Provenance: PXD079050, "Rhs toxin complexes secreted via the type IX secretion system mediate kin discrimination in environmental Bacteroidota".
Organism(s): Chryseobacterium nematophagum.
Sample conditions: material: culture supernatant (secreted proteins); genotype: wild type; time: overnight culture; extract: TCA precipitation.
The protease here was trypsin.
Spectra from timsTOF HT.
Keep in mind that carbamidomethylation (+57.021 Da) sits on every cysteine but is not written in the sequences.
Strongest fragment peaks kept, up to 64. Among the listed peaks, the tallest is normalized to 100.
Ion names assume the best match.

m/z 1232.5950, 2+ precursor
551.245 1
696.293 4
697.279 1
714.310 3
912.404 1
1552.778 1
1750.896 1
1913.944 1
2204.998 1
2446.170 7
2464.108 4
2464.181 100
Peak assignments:
b5: 551.245
b6-H2O: 696.293
b6-NH3: 697.279
b6: 714.310
b8: 912.404
y14: 1552.778
y16: 1750.896
y17: 1913.944
b20: 2204.998
parent: 2464.181
Assignment: QSATYYPTPNSNYGYGNINVLK
Confidence: 60%